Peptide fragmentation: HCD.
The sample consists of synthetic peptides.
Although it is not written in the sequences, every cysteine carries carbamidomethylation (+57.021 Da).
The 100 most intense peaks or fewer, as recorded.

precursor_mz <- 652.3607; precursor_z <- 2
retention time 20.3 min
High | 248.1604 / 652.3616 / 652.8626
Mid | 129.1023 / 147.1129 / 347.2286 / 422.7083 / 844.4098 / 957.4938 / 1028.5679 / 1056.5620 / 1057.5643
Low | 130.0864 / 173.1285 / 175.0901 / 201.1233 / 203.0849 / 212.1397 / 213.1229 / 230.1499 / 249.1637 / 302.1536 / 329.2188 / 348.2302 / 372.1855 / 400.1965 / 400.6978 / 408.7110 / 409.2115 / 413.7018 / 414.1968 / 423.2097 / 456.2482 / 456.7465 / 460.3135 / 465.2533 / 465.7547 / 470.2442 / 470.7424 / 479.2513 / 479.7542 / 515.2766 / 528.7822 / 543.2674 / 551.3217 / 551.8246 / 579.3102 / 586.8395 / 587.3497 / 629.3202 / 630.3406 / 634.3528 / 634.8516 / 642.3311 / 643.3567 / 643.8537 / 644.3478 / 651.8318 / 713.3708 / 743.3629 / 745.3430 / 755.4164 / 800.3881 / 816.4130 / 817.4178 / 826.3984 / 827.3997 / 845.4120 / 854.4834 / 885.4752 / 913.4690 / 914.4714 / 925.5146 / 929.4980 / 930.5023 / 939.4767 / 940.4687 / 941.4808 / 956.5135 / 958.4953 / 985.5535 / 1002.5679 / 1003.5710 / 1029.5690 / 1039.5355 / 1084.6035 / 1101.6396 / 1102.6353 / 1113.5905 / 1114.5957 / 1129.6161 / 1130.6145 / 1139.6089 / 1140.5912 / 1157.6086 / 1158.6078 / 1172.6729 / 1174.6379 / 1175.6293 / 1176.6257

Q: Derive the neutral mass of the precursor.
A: Result 1302.707 Da; calc: (m/z − 1.00728) × 2.

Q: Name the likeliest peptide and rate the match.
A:
- MAVGRNNTIVTK (prob. 99%)

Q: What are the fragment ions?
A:
ion	m/z
y1	147.1129
y2	248.1604
y3	347.2286
y4	460.3135
y9	1002.5679
y10	1101.6396
y10++	551.3217
y11	1172.6729
y11++	586.8395
b2	203.0849
b3	302.1536
b5	515.2766
b6	629.3202
b7	743.3629
b7++	372.1855
b8	844.4098
b8++	422.7083
b9	957.4938
b9++	479.2513
b10	1056.5620
b10++	528.7822
b11	1157.6086
b11++	579.3102
y1-H2O	129.1023
y1-NH3	130.0864
y2-H2O	230.1499
y3-H2O	329.2188
y10-NH3	1084.6035
b8-H2O	826.3984
b8-H2O++	413.7018
b8-NH3++	414.1968
b9-H2O	939.4767
b9-NH3	940.4687
b9-H2O++	470.2442
b10-NH3	1039.5355
b11-H2O	1139.6089
b11-NH3	1140.5912
a2	175.0901
a8	816.4130
a9	929.4980
a10	1028.5679
a11	1129.6161
precursor-H2O++	643.3567
precursor-NH3++	643.8537
precursor++	652.3616
int(VT-CO)	173.1285
int(VT)	201.1233
y2 isotope	249.1637
y3 isotope	348.2302
b8++ isotope	423.2097
b9-H2O++ isotope	470.7424
b9++ isotope	479.7542
y10++ isotope	551.8246
precursor++ isotope	652.8626
a8 isotope	817.4178
b8-H2O isotope	827.3997
b8 isotope	845.4120
a9 isotope	930.5023
b9 isotope	958.4953
y9 isotope	1003.5710
a10 isotope	1029.5690
b10 isotope	1057.5643
y10 isotope	1102.6353
a11 isotope	1130.6145
b11 isotope	1158.6078

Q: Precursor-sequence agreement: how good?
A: m/z (calc) = 652.3612; error = -0.7 ppm.

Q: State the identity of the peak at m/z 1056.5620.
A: m/z 1056.5620 represents b10, namely the first 10 residues (MAVGRNNTIV), charge 1+.